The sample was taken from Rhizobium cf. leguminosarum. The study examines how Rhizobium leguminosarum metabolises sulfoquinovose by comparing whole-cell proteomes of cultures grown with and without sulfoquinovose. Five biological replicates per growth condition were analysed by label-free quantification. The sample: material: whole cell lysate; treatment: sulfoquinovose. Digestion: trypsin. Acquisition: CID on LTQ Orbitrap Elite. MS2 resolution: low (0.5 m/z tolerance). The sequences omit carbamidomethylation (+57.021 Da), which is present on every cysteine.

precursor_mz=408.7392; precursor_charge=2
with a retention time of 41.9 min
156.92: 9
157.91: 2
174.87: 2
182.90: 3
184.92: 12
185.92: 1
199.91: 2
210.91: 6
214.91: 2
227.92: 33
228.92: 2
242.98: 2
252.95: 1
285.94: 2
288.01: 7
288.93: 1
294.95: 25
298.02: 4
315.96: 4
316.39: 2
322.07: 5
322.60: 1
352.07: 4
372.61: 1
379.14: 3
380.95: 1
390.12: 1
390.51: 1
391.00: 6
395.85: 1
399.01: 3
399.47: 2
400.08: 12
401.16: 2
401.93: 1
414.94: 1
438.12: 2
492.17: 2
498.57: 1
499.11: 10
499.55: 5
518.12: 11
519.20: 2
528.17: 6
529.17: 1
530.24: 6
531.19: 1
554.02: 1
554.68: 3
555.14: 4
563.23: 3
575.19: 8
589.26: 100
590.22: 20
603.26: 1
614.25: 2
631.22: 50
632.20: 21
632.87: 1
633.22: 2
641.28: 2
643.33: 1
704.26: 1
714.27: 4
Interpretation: INPIGFR - high, 99%
Modified residues: none
Chemical formula: C38H61N11O9
Theoretical neutral mass: 815.4654 Da
Bond coverage: 3 of 6
Source protein: Small ribosomal subunit protein uS3 (rpsC, B5ZYU1)
Stretches of unproven order: I1-N2, P3-I4, F6-R7
Peak annotations: 322.07 y2, 379.14 y3, 589.26 y5, 294.95 y5²⁺, 227.92 b2, 156.92 y1-H2O, 210.91 b2-NH3, 199.91 a2, 590.22 y5+i